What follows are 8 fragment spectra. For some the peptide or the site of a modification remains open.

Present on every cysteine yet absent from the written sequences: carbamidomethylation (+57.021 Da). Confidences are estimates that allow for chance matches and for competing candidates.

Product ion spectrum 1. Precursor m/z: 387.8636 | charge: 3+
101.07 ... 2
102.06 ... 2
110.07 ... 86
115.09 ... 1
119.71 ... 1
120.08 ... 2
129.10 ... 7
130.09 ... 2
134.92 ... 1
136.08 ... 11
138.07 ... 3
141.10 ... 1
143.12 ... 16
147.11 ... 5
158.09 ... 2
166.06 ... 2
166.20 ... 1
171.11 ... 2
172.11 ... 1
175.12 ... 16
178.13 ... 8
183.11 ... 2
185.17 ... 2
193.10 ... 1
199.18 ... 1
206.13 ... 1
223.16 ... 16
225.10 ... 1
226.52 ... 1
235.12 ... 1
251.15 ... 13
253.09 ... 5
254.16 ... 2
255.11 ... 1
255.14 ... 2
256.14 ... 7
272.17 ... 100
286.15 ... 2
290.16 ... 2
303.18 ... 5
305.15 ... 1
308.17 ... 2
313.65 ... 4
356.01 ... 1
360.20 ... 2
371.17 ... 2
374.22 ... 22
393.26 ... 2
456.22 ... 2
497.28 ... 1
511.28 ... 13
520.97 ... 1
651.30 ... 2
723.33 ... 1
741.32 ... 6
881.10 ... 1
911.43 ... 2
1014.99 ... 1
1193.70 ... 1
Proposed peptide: HLGLDDHANR[Methyl] [tentative]
What each peak is:
101.07 ... 2 unassigned
102.06 ... 2 unassigned
110.07 ... 86 immonium H
115.09 ... 1 unassigned
119.71 ... 1 unassigned
120.08 ... 2 unassigned
129.10 ... 7 unassigned
130.09 ... 2 unassigned
134.92 ... 1 unassigned
136.08 ... 11 unassigned
138.07 ... 3 unassigned
141.10 ... 1 unassigned
143.12 ... 16 LG-CO internal
147.11 ... 5 unassigned
158.09 ... 2 unassigned
166.06 ... 2 unassigned
166.20 ... 1 unassigned
171.11 ... 2 LG internal
172.11 ... 1 y1-NH3
175.12 ... 16 unassigned
178.13 ... 8 unassigned
183.11 ... 2 unassigned
185.17 ... 2 unassigned
193.10 ... 1 unassigned
199.18 ... 1 unassigned
206.13 ... 1 unassigned
223.16 ... 16 a2
225.10 ... 1 DH-CO internal
226.52 ... 1 unassigned
235.12 ... 1 unassigned
251.15 ... 13 b2
253.09 ... 5 DH internal
254.16 ... 2 unassigned
255.11 ... 1 unassigned
255.14 ... 2 unassigned
256.14 ... 7 y4²⁺
272.17 ... 100 unassigned
286.15 ... 2 y2-NH3
290.16 ... 2 b3-H2O
303.18 ... 5 y2
305.15 ... 1 y5-NH3²⁺
308.17 ... 2 b3
313.65 ... 4 y5²⁺
356.01 ... 1 unassigned
360.20 ... 2 unassigned
371.17 ... 2 y6²⁺
374.22 ... 22 y3
393.26 ... 2 unassigned
456.22 ... 2 y8²⁺
497.28 ... 1 unassigned
511.28 ... 13 y4
520.97 ... 1 unassigned
651.30 ... 2 b6
723.33 ... 1 y6-H2O
741.32 ... 6 y6
881.10 ... 1 unassigned
911.43 ... 2 y8
1014.99 ... 1 unassigned
1193.70 ... 1 unassigned

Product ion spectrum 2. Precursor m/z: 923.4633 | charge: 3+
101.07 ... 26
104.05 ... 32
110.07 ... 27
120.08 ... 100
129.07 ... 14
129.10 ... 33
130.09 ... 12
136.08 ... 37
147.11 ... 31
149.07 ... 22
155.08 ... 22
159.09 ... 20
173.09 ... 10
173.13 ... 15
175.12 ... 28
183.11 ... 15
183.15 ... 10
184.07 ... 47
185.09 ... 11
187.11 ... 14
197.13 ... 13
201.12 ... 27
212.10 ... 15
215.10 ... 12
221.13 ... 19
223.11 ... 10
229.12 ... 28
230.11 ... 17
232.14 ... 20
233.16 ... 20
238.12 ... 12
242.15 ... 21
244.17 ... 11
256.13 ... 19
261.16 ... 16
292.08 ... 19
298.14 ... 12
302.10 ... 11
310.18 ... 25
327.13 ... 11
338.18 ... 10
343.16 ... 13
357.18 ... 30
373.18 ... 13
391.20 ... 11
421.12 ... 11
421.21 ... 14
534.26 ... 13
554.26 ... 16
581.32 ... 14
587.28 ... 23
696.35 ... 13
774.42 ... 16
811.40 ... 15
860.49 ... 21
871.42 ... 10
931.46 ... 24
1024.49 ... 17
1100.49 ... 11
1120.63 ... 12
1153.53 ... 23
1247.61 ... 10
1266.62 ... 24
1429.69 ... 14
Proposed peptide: GALDVEDTVTADGSLSDFIANKLDATK selected as M+2 [tentative]
What each peak is:
101.07 ... 26 a2
104.05 ... 32 unassigned
110.07 ... 27 unassigned
120.08 ... 100 immonium F
129.07 ... 14 b2
129.10 ... 33 y1-H2O
130.09 ... 12 y1-NH3
136.08 ... 37 unassigned
147.11 ... 31 y1
149.07 ... 22 unassigned
155.08 ... 22 unassigned
159.09 ... 20 unassigned
173.09 ... 10 unassigned
173.13 ... 15 unassigned
175.12 ... 28 unassigned
183.11 ... 15 unassigned
183.15 ... 10 unassigned
184.07 ... 47 unassigned
185.09 ... 11 unassigned
187.11 ... 14 unassigned
197.13 ... 13 unassigned
201.12 ... 27 unassigned
212.10 ... 15 unassigned
215.10 ... 12 unassigned
221.13 ... 19 unassigned
223.11 ... 10 unassigned
229.12 ... 28 unassigned
230.11 ... 17 unassigned
232.14 ... 20 unassigned
233.16 ... 20 unassigned
238.12 ... 12 unassigned
242.15 ... 21 b3
244.17 ... 11 unassigned
256.13 ... 19 unassigned
261.16 ... 16 unassigned
292.08 ... 19 unassigned
298.14 ... 12 unassigned
302.10 ... 11 unassigned
310.18 ... 25 unassigned
327.13 ... 11 unassigned
338.18 ... 10 unassigned
343.16 ... 13 unassigned
357.18 ... 30 b4
373.18 ... 13 unassigned
391.20 ... 11 unassigned
421.12 ... 11 unassigned
421.21 ... 14 unassigned
534.26 ... 13 unassigned
554.26 ... 16 unassigned
581.32 ... 14 unassigned
587.28 ... 23 unassigned
696.35 ... 13 unassigned
774.42 ... 16 unassigned
811.40 ... 15 unassigned
860.49 ... 21 y8
871.42 ... 10 unassigned
931.46 ... 24 unassigned
1024.49 ... 17 unassigned
1100.49 ... 11 unassigned
1120.63 ... 12 y10
1153.53 ... 23 unassigned
1247.61 ... 10 unassigned
1266.62 ... 24 unassigned
1429.69 ... 14 unassigned

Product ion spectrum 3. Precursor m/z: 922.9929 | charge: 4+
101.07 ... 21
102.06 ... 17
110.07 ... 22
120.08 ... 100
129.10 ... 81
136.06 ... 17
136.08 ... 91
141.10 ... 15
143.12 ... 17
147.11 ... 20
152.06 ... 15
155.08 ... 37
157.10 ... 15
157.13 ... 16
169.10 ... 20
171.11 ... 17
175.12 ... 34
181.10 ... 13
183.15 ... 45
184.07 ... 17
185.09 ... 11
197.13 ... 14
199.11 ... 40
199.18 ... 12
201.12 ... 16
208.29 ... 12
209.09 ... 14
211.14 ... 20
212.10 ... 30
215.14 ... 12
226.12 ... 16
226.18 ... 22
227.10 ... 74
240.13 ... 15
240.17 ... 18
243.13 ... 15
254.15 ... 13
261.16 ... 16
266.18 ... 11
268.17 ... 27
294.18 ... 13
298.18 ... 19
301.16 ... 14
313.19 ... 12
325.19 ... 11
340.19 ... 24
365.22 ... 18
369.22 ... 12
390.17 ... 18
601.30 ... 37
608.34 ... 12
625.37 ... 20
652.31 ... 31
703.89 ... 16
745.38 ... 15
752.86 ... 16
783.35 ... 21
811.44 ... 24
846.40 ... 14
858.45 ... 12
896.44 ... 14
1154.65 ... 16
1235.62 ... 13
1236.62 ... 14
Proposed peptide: none found

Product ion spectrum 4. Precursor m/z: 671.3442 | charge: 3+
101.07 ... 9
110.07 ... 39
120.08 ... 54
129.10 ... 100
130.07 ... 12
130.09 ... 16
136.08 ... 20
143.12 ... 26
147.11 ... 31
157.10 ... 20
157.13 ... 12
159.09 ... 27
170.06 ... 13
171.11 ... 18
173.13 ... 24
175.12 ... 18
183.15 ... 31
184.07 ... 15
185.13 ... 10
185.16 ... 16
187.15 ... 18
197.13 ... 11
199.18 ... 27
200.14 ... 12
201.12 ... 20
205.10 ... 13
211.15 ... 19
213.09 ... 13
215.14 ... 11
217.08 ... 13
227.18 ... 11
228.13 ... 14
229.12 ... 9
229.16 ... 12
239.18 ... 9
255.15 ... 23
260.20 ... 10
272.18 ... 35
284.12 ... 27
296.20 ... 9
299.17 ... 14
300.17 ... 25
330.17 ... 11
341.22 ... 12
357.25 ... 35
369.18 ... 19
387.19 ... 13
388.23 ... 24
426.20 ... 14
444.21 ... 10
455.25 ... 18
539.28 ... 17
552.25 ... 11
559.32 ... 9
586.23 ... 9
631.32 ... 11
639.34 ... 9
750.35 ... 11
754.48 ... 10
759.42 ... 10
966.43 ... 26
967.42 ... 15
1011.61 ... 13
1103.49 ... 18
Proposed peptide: WLLVPDAIHGYDQDGVGR selected as M+1 [fairly confident]
Modifications: none
Theoretical neutral mass: 2009.9959 Da
Share of listed intensity explained: 25%
Order not shown by the fragments: W1-L2, L3-V4, P5-I8, G10-D12, Q13-D14, G15-G17
What each peak is:
101.07 ... 9 immonium Q
110.07 ... 39 immonium H
120.08 ... 54 unassigned
129.10 ... 100 unassigned
130.07 ... 12 unassigned
130.09 ... 16 unassigned
136.08 ... 20 immonium Y
143.12 ... 26 unassigned
147.11 ... 31 unassigned
157.10 ... 20 unassigned
157.13 ... 12 unassigned
159.09 ... 27 immonium W
170.06 ... 13 unassigned
171.11 ... 18 unassigned
173.13 ... 24 unassigned
175.12 ... 18 y1
183.15 ... 31 unassigned
184.07 ... 15 unassigned
185.13 ... 10 unassigned
185.16 ... 16 unassigned
187.15 ... 18 unassigned
197.13 ... 11 unassigned
199.18 ... 27 unassigned
200.14 ... 12 unassigned
201.12 ... 20 unassigned
205.10 ... 13 unassigned
211.15 ... 19 unassigned
213.09 ... 13 unassigned
215.14 ... 11 unassigned
217.08 ... 13 unassigned
227.18 ... 11 unassigned
228.13 ... 14 unassigned
229.12 ... 9 unassigned
229.16 ... 12 unassigned
239.18 ... 9 unassigned
255.15 ... 23 unassigned
260.20 ... 10 unassigned
272.18 ... 35 a2
284.12 ... 27 PDA internal
296.20 ... 9 unassigned
299.17 ... 14 unassigned
300.17 ... 25 b2
330.17 ... 11 unassigned
341.22 ... 12 unassigned
357.25 ... 35 unassigned
369.18 ... 19 unassigned
387.19 ... 13 unassigned
388.23 ... 24 y4
426.20 ... 14 unassigned
444.21 ... 10 unassigned
455.25 ... 18 unassigned
539.28 ... 17 unassigned
552.25 ... 11 y10²⁺
559.32 ... 9 unassigned
586.23 ... 9 unassigned
631.32 ... 11 y6
639.34 ... 9 unassigned
750.35 ... 11 y14²⁺
754.48 ... 10 unassigned
759.42 ... 10 unassigned
966.43 ... 26 y9
967.42 ... 15 unassigned
1011.61 ... 13 unassigned
1103.49 ... 18 y10

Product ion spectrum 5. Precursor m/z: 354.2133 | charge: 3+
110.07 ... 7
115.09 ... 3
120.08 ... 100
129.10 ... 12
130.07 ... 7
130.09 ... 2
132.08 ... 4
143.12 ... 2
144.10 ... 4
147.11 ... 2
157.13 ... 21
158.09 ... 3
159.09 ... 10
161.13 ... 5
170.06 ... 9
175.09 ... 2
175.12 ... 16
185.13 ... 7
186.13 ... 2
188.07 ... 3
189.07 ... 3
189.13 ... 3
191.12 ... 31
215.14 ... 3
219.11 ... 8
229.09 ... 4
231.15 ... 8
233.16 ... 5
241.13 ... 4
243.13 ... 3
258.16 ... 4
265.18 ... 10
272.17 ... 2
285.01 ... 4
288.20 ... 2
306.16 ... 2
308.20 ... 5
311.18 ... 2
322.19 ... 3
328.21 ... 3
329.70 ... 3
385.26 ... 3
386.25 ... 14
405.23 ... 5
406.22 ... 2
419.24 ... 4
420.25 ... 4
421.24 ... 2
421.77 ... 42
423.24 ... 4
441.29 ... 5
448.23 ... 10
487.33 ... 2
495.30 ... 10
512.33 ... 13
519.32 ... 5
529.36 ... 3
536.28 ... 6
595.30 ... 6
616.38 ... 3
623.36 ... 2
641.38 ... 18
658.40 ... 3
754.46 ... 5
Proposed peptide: AFALEALR[Methyl]R [fairly confident]
Modifications: methylation on R8
Theoretical neutral mass: 1059.6189 Da
Share of listed intensity explained: 64%
Order not shown by the fragments: A6-R8
What each peak is:
110.07 ... 7 unassigned
115.09 ... 3 unassigned
120.08 ... 100 immonium F
129.10 ... 12 unassigned
130.07 ... 7 unassigned
130.09 ... 2 unassigned
132.08 ... 4 unassigned
143.12 ... 2 unassigned
144.10 ... 4 unassigned
147.11 ... 2 unassigned
157.13 ... 21 AL-CO internal
158.09 ... 3 y1-NH3
159.09 ... 10 unassigned
161.13 ... 5 unassigned
170.06 ... 9 unassigned
175.09 ... 2 unassigned
175.12 ... 16 y1
185.13 ... 7 AL internal
186.13 ... 2 unassigned
188.07 ... 3 unassigned
189.07 ... 3 unassigned
189.13 ... 3 unassigned
191.12 ... 31 a2
215.14 ... 3 LE-CO internal
219.11 ... 8 b2
229.09 ... 4 unassigned
231.15 ... 8 unassigned
233.16 ... 5 unassigned
241.13 ... 4 unassigned
243.13 ... 3 LE internal
258.16 ... 4 unassigned
265.18 ... 10 y4²⁺
272.17 ... 2 unassigned
285.01 ... 4 unassigned
288.20 ... 2 unassigned
306.16 ... 2 unassigned
308.20 ... 5 unassigned
311.18 ... 2 unassigned
322.19 ... 3 unassigned
328.21 ... 3 y2-NH3
329.70 ... 3 y5²⁺
385.26 ... 3 unassigned
386.25 ... 14 y6²⁺
405.23 ... 5 unassigned
406.22 ... 2 unassigned
419.24 ... 4 unassigned
420.25 ... 4 unassigned
421.24 ... 2 unassigned
421.77 ... 42 y7²⁺
423.24 ... 4 unassigned
441.29 ... 5 y3-NH3
448.23 ... 10 unassigned
487.33 ... 2 unassigned
495.30 ... 10 y8²⁺
512.33 ... 13 y4-NH3
519.32 ... 5 unassigned
529.36 ... 3 y4
536.28 ... 6 unassigned
595.30 ... 6 unassigned
616.38 ... 3 unassigned
623.36 ... 2 unassigned
641.38 ... 18 y5-NH3
658.40 ... 3 y5
754.46 ... 5 y6-NH3

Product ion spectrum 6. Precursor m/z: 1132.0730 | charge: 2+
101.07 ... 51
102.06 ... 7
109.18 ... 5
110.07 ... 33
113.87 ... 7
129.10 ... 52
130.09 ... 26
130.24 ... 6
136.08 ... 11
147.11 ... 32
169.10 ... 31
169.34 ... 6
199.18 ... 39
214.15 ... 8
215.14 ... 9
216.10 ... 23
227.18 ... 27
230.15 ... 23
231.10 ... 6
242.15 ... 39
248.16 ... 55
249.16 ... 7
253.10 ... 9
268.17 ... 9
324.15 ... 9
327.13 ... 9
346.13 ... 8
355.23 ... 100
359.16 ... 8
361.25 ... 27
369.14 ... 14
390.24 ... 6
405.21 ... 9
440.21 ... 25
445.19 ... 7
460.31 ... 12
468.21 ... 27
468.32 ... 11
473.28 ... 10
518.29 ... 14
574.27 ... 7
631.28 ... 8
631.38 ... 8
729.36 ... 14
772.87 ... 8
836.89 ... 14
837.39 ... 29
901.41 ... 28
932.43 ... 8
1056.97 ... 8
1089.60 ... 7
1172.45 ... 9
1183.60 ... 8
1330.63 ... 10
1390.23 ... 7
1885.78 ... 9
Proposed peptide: ILQLYYHHDLCSEEVITK selected as M+2 [confident]
Modifications: only the fixed ones
Theoretical neutral mass: 2260.1198 Da
Share of listed intensity explained: 70%
Order not shown by the fragments: Y6-H7, H8-D9, L10-E13
What each peak is:
101.07 ... 51 immonium Q
102.06 ... 7 immonium E
109.18 ... 5 unassigned
110.07 ... 33 immonium H
113.87 ... 7 unassigned
129.10 ... 52 y1-H2O
130.09 ... 26 y1-NH3
130.24 ... 6 unassigned
136.08 ... 11 immonium Y
147.11 ... 32 y1
169.10 ... 31 unassigned
169.34 ... 6 unassigned
199.18 ... 39 a2
214.15 ... 8 LQ-CO internal
215.14 ... 9 IT internal
216.10 ... 23 unassigned
227.18 ... 27 b2
230.15 ... 23 y2-H2O
231.10 ... 6 unassigned
242.15 ... 39 LQ internal
248.16 ... 55 y2
249.16 ... 7 unassigned
253.10 ... 9 HD internal
268.17 ... 9 unassigned
324.15 ... 9 unassigned
327.13 ... 9 unassigned
346.13 ... 8 SEE internal
355.23 ... 100 b3
359.16 ... 8 unassigned
361.25 ... 27 y3
369.14 ... 14 unassigned
390.24 ... 6 unassigned
405.21 ... 9 QLY internal
440.21 ... 25 unassigned
445.19 ... 7 SEEV internal
460.31 ... 12 y4
468.21 ... 27 unassigned
468.32 ... 11 b4
473.28 ... 10 unassigned
518.29 ... 14 LQLY internal
574.27 ... 7 unassigned
631.28 ... 8 unassigned
631.38 ... 8 b5
729.36 ... 14 unassigned
772.87 ... 8 unassigned
836.89 ... 14 b13²⁺
837.39 ... 29 b13²⁺ iso1
901.41 ... 28 b14²⁺
932.43 ... 8 unassigned
1056.97 ... 8 unassigned
1089.60 ... 7 unassigned
1172.45 ... 9 unassigned
1183.60 ... 8 b9
1330.63 ... 10 y11
1390.23 ... 7 unassigned
1885.78 ... 9 unassigned

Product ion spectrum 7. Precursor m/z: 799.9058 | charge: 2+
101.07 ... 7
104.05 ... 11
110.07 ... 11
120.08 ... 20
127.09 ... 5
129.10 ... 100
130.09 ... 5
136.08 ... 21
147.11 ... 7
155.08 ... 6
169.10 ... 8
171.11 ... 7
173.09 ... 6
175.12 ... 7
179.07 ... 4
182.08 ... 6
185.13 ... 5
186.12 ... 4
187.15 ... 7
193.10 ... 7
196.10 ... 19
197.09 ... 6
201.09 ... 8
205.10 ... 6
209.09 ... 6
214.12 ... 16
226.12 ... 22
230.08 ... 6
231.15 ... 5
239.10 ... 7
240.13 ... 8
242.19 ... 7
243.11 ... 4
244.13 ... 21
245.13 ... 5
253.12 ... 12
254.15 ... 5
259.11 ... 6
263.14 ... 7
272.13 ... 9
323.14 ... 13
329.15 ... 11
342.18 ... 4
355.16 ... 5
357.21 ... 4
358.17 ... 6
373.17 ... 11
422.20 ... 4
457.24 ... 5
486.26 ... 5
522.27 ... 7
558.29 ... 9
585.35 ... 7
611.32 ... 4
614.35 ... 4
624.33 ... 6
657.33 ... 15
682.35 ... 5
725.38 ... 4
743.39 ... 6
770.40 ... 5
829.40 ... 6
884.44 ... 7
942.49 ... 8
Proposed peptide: VNDKTAEALKE[Methyl]FGY [leaning]; else VNDKTAEALK[Methyl]EFGY [doubtful]
Positional isomers that this scan does not fully resolve.
What each peak is for the first candidate:
101.07 ... 7 unassigned
104.05 ... 11 unassigned
110.07 ... 11 unassigned
120.08 ... 20 immonium F
127.09 ... 5 unassigned
129.10 ... 100 unassigned
130.09 ... 5 unassigned
136.08 ... 21 immonium Y
147.11 ... 7 unassigned
155.08 ... 6 unassigned
169.10 ... 8 unassigned
171.11 ... 7 unassigned
173.09 ... 6 unassigned
175.12 ... 7 unassigned
179.07 ... 4 unassigned
182.08 ... 6 y1
185.13 ... 5 unassigned
186.12 ... 4 a2
187.15 ... 7 unassigned
193.10 ... 7 unassigned
196.10 ... 19 unassigned
197.09 ... 6 b2-NH3
201.09 ... 8 unassigned
205.10 ... 6 unassigned
209.09 ... 6 unassigned
214.12 ... 16 b2
226.12 ... 22 unassigned
230.08 ... 6 unassigned
231.15 ... 5 unassigned
239.10 ... 7 y2
240.13 ... 8 unassigned
242.19 ... 7 unassigned
243.11 ... 4 unassigned
244.13 ... 21 unassigned
245.13 ... 5 unassigned
253.12 ... 12 unassigned
254.15 ... 5 unassigned
259.11 ... 6 unassigned
263.14 ... 7 unassigned
272.13 ... 9 AEA internal
323.14 ... 13 unassigned
329.15 ... 11 b3
342.18 ... 4 unassigned
355.16 ... 5 unassigned
357.21 ... 4 unassigned
358.17 ... 6 NDK internal
373.17 ... 11 TAEA internal
422.20 ... 4 unassigned
457.24 ... 5 b4
486.26 ... 5 unassigned
522.27 ... 7 unassigned
558.29 ... 9 b5
585.35 ... 7 unassigned
611.32 ... 4 b6-H2O
614.35 ... 4 unassigned
624.33 ... 6 unassigned
657.33 ... 15 y5
682.35 ... 5 unassigned
725.38 ... 4 unassigned
743.39 ... 6 unassigned
770.40 ... 5 y6
829.40 ... 6 b8
884.44 ... 7 unassigned
942.49 ... 8 b9

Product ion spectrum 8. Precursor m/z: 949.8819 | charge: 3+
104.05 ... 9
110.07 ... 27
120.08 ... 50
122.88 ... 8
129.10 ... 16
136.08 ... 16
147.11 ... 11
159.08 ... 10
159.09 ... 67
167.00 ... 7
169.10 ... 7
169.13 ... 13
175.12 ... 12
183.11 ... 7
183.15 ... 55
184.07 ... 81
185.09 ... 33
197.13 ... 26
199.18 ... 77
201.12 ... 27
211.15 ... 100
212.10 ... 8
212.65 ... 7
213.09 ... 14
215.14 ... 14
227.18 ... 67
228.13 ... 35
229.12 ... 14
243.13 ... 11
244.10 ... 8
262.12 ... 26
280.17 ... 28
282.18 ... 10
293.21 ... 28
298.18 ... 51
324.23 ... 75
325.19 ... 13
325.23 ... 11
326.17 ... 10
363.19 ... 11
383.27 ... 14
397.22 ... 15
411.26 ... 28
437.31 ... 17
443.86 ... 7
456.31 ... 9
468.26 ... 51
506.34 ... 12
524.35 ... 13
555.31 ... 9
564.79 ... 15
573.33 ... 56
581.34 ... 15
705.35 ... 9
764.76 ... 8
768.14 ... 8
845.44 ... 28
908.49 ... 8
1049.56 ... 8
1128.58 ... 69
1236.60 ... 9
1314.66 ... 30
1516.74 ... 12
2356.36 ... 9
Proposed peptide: LLSPLLLPLWALTTWPNSEKPLSEK selected as M+1 [fairly confident]
Modifications: none
Theoretical neutral mass: 2845.5994 Da
Share of listed intensity explained: 49%
Order not shown by the fragments: S3-P4, L6-L12, P16-K20, P21-L22, S23-E24
What each peak is:
104.05 ... 9 unassigned
110.07 ... 27 unassigned
120.08 ... 50 unassigned
122.88 ... 8 unassigned
129.10 ... 16 y1-H2O
136.08 ... 16 unassigned
147.11 ... 11 y1
159.08 ... 10 unassigned
159.09 ... 67 immonium W
167.00 ... 7 unassigned
169.10 ... 7 unassigned
169.13 ... 13 unassigned
175.12 ... 12 unassigned
183.11 ... 7 unassigned
183.15 ... 55 unassigned
184.07 ... 81 unassigned
185.09 ... 33 unassigned
197.13 ... 26 unassigned
199.18 ... 77 a2
201.12 ... 27 unassigned
211.15 ... 100 unassigned
212.10 ... 8 unassigned
212.65 ... 7 unassigned
213.09 ... 14 unassigned
215.14 ... 14 unassigned
227.18 ... 67 b2
228.13 ... 35 unassigned
229.12 ... 14 unassigned
243.13 ... 11 unassigned
244.10 ... 8 unassigned
262.12 ... 26 unassigned
280.17 ... 28 LSP-H2O internal
282.18 ... 10 unassigned
293.21 ... 28 unassigned
298.18 ... 51 LSP internal
324.23 ... 75 PLL internal
325.19 ... 13 unassigned
325.23 ... 11 unassigned
326.17 ... 10 unassigned
363.19 ... 11 y3
383.27 ... 14 a4
397.22 ... 15 PLW internal
411.26 ... 28 b4
437.31 ... 17 PLLL internal
443.86 ... 7 unassigned
456.31 ... 9 unassigned
468.26 ... 51 PLWA internal
506.34 ... 12 b5-H2O
524.35 ... 13 b5
555.31 ... 9 y5-H2O
564.79 ... 15 y10²⁺
573.33 ... 56 y5
581.34 ... 15 PLWAL internal
705.35 ... 9 unassigned
764.76 ... 8 unassigned
768.14 ... 8 unassigned
845.44 ... 28 unassigned
908.49 ... 8 unassigned
1049.56 ... 8 unassigned
1128.58 ... 69 y10
1236.60 ... 9 unassigned
1314.66 ... 30 y11
1516.74 ... 12 y13
2356.36 ... 9 unassigned

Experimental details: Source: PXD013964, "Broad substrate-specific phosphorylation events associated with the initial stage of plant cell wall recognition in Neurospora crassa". The sample material stems from Neurospora crassa. Digestion protease: trypsin. Instrument: Q Exactive.